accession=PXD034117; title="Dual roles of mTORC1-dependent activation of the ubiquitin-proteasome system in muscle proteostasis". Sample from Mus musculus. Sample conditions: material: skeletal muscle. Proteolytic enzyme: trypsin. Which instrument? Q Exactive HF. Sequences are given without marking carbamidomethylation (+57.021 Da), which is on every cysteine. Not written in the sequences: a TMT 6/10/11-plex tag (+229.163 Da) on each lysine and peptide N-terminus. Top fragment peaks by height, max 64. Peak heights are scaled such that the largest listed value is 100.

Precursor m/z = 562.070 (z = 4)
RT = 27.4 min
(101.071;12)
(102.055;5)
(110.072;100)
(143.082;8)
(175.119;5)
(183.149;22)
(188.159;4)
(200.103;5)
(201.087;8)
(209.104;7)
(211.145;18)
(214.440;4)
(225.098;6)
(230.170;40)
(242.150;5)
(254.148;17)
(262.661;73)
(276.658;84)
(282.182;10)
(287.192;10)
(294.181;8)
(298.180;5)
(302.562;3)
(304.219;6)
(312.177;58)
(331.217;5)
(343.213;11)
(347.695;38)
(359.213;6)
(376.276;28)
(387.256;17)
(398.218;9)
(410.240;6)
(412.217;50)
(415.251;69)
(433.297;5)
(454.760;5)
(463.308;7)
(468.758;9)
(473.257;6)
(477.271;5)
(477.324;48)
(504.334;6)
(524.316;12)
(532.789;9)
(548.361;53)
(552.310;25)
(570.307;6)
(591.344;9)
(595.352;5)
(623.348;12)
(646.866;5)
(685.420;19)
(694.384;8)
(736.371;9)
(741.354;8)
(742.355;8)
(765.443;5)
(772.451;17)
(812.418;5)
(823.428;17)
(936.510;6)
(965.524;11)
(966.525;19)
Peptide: GQHAAEIQPLAQSHATK
Probability correct: 0.99
Mods: only the fixed ones; Elemental formula: C92[13C]8H163N27[15N]2O29; Share of listed intensity explained: 78%; Backbone bonds with an ion: 13 of 16; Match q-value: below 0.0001; Taxon: Mus musculus
Peak assignments:
(101.071;12) "imm(Q)"
(102.055;5) "imm(E)"
(110.072;100) "imm(H)"
(143.082;8) "internal AA"
(175.119;5) "none"
(183.149;22) "internal PL-CO"
(188.159;4) "none"
(200.103;5) "internal AQ"
(201.087;8) "internal AE"
(209.104;7) "internal HA"
(211.145;18) "internal PL"
(214.440;4) "none"
(225.098;6) "internal SH"
(230.170;40) "cleaved tag"
(242.150;5) "internal IQ"
(254.148;17) "none"
(262.661;73) "none"
(276.658;84) "b3++"
(282.182;10) "internal PLA"
(287.192;10) "b1"
(294.181;8) "none"
(298.180;5) "none"
(302.562;3) "none"
(304.219;6) "none"
(312.177;58) "b4++"
(331.217;5) "none"
(343.213;11) "y4++"
(347.695;38) "b5++"
(359.213;6) "none"
(376.276;28) "y1"
(387.256;17) "a2"
(398.218;9) "none"
(410.240;6) "internal QPLA"
(412.217;50) "b6++"
(415.251;69) "b2"
(433.297;5) "none"
(454.760;5) "none"
(463.308;7) "none"
(468.758;9) "b7++"
(473.257;6) "none"
(477.271;5) "y7-H2O++"
(477.324;48) "y2"
(504.334;6) "none"
(524.316;12) "a3"
(532.789;9) "b8++"
(548.361;53) "y3"
(552.310;25) "b3"
(570.307;6) "none"
(591.344;9) "y9++"
(595.352;5) "a4"
(623.348;12) "b4"
(646.866;5) "y10-NH3++"
(685.420;19) "y4"
(694.384;8) "b5"
(736.371;9) "none"
(741.354;8) "none"
(742.355;8) "none"
(765.443;5) "none"
(772.451;17) "y5"
(812.418;5) "none"
(823.428;17) "b6"
(936.510;6) "b7"
(965.524;11) "none"
(966.525;19) "none"